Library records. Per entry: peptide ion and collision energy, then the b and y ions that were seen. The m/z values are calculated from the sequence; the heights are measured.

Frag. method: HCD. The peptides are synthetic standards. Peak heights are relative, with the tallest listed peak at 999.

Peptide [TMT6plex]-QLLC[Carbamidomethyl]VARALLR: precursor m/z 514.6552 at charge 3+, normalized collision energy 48
    175.1190	969 [y1]
    288.2030	100 [y2]
    350.2348	20 [y6++]
    358.2288	999 [b1]
    399.7690	40 [y7++]
    401.2871	100 [y3]
    471.3128	869 [b2]
    472.3242	400 [y4]
    479.7844	40 [y8++]
    535.8207	250 [b7++]
    536.3264	190 [y9++]
    571.3393	90 [b8++]
    584.3969	460 [b3]
    592.8685	70 [y10++]
    627.8813	60 [b9++]
    684.4233	30 [b10++]
    699.4624	10 [y6]
    744.4276	160 [b4]
    843.4960	30 [b5]
    914.5331	30 [b6]
    958.5615	20 [y8]
    1070.6342	20 [b7]
    1071.6455	30 [y9]
    1184.7296	20 [y10]

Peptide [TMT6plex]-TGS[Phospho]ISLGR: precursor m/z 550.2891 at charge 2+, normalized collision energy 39
    175.1190	999 [y1]
    232.1404	280 [y2]
    331.2179	240 [b1]
    345.2245	150 [y3]
    388.2393	180 [b2]
    432.2565	290 [y4]
    545.3406	290 [y5]

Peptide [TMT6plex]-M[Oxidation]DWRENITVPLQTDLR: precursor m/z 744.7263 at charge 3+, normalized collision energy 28
    175.1190	60 [y1]
    288.2030	999 [y2]
    417.7101	10 [b4++]
    421.7402	60 [y7++]
    482.2314	20 [b5++]
    492.2325	360 [b2]
    539.2529	10 [b6++]
    595.7949	20 [b7++]
    632.3362	10 [y5]
    646.3188	50 [b8++]
    678.3119	10 [b3]
    695.8530	150 [b9++]
    800.9214	20 [b11++]
    842.4730	110 [y7]
    870.9732	559 [y14++]
    928.4867	10 [y15++]
    972.9880	330 [b14++]
    1042.5891	20 [y9]

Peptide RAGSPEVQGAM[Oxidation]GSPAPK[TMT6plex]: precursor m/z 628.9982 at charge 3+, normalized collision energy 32
    237.1679	140 [y2++]
    321.2128	160 [y4++]
    372.1990	70 [b4]
    376.2757	50 [y1]
    413.2143	40 [b8++]
    441.7250	200 [b9++]
    473.3285	999 [y2]
    477.2436	140 [b10++]
    544.3656	100 [y3]
    550.7613	80 [b11++]
    579.2720	60 [b12++]
    598.2944	200 [b6]
    622.7880	50 [b13++]
    641.4184	979 [y4]
    697.3628	200 [b7]
    728.4504	40 [y5]
    785.4719	130 [y6]
    825.4213	260 [b8]
    882.4428	110 [b9]
    953.4799	250 [b10]
    1060.5658	20 [y9]
    1244.5688	120 [b13]

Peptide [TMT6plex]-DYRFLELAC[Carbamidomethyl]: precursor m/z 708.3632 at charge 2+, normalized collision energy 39
    179.0485	799 [y1]
    250.0856	280 [y2]
    345.1971	390 [b1]
    406.2186	100 [b4++]
    462.7607	140 [b5++]
    492.2122	10 [y4]
    508.2605	80 [b2]
    527.2820	999 [b6++]
    583.8240	350 [b7++]
    619.3425	200 [b8++]
    664.3616	40 [b3]
    811.4300	20 [b4]
    924.5141	30 [b5]
    1053.5566	140 [b6]
    1071.5292	450 [y8]
    1166.6407	40 [b7]
    1237.6779	20 [b8]

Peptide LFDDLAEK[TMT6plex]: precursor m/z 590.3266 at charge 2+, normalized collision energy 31
    261.1598	180 [b2]
    376.1867	110 [b3]
    376.2757	360 [y1]
    491.2137	230 [b4]
    505.3183	639 [y2]
    576.3555	999 [y3]
    604.2977	20 [b5]
    689.4395	250 [y4]
    804.4664	230 [y5]
    919.4934	559 [y6]
    1066.5618	20 [y7]